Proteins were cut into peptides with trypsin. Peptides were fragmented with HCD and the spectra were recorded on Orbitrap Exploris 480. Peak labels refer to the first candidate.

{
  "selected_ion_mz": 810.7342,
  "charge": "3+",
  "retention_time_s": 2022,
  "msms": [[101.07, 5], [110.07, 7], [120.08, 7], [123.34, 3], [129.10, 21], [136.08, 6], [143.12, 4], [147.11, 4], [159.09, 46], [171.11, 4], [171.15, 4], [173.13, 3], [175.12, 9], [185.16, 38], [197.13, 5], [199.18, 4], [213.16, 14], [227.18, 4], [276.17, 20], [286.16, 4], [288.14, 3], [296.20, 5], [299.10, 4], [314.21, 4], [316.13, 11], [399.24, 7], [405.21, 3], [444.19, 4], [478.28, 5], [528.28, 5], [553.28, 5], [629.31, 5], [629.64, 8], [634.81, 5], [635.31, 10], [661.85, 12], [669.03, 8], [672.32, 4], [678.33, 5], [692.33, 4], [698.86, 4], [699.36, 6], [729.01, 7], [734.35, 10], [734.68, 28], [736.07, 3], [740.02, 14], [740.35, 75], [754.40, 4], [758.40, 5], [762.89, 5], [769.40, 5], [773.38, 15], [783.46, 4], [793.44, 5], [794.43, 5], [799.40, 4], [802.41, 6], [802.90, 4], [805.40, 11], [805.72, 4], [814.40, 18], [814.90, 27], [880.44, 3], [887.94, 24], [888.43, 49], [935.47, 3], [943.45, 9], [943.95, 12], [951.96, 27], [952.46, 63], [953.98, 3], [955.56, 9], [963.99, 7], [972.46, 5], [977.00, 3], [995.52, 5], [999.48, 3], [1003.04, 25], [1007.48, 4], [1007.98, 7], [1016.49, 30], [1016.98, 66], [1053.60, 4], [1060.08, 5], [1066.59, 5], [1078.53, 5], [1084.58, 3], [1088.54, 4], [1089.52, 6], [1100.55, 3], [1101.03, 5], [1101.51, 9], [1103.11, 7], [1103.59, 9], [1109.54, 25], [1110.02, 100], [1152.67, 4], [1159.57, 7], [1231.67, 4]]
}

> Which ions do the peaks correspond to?
y1 +R 175.12 | y2 +T 276.17 | y3 +E 405.21 | y6 +SAE 692.33 | y7 +L 805.40 | y10^2 +SGR 553.28 | y11^2 +Y 634.81 | y12^2 +K 698.86 | y13^2 +Q 762.89 | y14^2 +C 814.40 | y15^2 +F 887.94 | y16^2 +Q 951.96 | y17^2 +E 1016.49 | y18^3 +W 740.02 | b2 +LV 213.16 | b3 +W 399.24 | b4 +E 528.28 | y10-NH3 1088.54 | y16-NH3^2 943.45 | y17-H2O^2 1007.48 | y17-NH3^2 1007.98 | y18-NH3^2 1101.03 | a2 185.16 | int WEQ 444.19 | Imm-Q 101.07 | Imm-F 120.08 | Imm-Y 136.08 | Imm-W 159.09 | y12^2 13C 699.36 | y14^2 13C 814.90 | y15^2 13C 888.43 | y16-NH3^2 13C 943.95 | y17^2 13C 1016.98

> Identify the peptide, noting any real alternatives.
{"LVWEQFCQKYSGRLSAEETR": 0.99}